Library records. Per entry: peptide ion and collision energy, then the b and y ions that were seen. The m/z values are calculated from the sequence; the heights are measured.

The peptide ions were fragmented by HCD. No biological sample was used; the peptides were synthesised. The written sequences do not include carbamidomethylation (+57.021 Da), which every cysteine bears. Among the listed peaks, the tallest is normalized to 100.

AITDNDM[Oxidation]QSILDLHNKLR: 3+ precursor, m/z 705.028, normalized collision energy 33
  175.119 / 57 y1
  185.128 / 86 b2
  288.203 / 14 y2
  334.204 / 14 y5++
  390.746 / 57 y6++
  416.298 / 14 y3
  504.801 / 14 y8++
  530.341 / 50 y4
  604.859 / 57 y10++
  667.400 / 71 y5
  668.888 / 14 y11++
  742.406 / 43 y12++
  780.484 / 79 y6
  799.920 / 14 y13++
  856.941 / 43 y14++
  895.511 / 86 y7
  914.455 / 36 y15++
  964.978 / 100 y16++
  1008.595 / 100 y8
  1121.679 / 29 y9
  1208.711 / 50 y10
  1336.770 / 14 y11

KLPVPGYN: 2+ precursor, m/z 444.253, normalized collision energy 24
  133.061 / 49 y1
  242.186 / 10 b2
  296.124 / 8 y2
  339.239 / 2 b3
  353.146 / 2 y3
  438.307 / 47 b4
  450.198 / 100 y4
  535.360 / 2 b5
  549.267 / 5 y5
  592.382 / 16 b6
  646.320 / 9 y6
  755.445 / 33 b7

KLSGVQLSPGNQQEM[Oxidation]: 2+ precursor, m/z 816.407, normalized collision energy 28
  166.053 / 27 y1
  242.186 / 5 b2
  295.096 / 22 y2
  329.218 / 7 b3
  423.154 / 13 y3
  485.308 / 19 b5
  551.213 / 6 y4
  605.333 / 9 b12++
  613.367 / 17 b6
  665.256 / 2 y5
  669.362 / 7 b13++
  722.277 / 3 y6
  726.451 / 47 b7
  733.884 / 6 b14++
  813.483 / 88 b8
  819.330 / 100 y7
  906.362 / 35 y8
  910.536 / 2 b9
  967.557 / 6 b10
  1019.446 / 2 y9
  1081.600 / 12 b11
  1209.659 / 11 b12
  1337.717 / 8 b13
  1466.760 / 2 b14

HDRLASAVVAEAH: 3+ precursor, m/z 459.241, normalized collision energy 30
  156.077 / 100 y1
  205.101 / 9 b3++
  227.114 / 39 y2
  263.635 / 3 y5++
  297.161 / 12 b5++
  340.677 / 18 b6++
  356.156 / 6 y3
  376.196 / 48 b7++
  409.194 / 9 b3
  425.730 / 67 b8++
  427.194 / 36 y4
  475.264 / 39 b9++
  510.783 / 27 b10++
  522.278 / 6 b4
  526.262 / 36 y5
  562.315 / 6 y11++
  575.304 / 12 b11++
  593.315 / 6 b5
  610.823 / 6 b12++
  619.828 / 12 y12++
  625.330 / 6 y6
  680.347 / 6 b6
  751.385 / 42 b7
  850.453 / 33 b8
  949.521 / 9 b9
  1020.559 / 6 b10

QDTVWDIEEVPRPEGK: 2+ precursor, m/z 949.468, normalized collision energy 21
  204.134 / 9 y2
  244.093 / 9 b2
  345.140 / 9 b3
  430.230 / 9 y4
  444.209 / 32 b4
  630.288 / 7 b5
  683.383 / 100 y6
  727.867 / 13 y12++
  745.315 / 19 b6
  777.402 / 6 y13++
  782.452 / 32 y7
  827.925 / 58 y14++
  847.905 / 6 b14++
  858.399 / 12 b7
  876.415 / 5 b15++
  885.439 / 12 y15++
  911.495 / 18 y8
  987.442 / 7 b8
  1040.537 / 29 y9
  1116.484 / 15 b9
  1153.621 / 34 y10
  1215.553 / 20 b10
  1268.648 / 32 y11
  1454.727 / 48 y12
  1553.796 / 5 y13
  1694.802 / 5 b14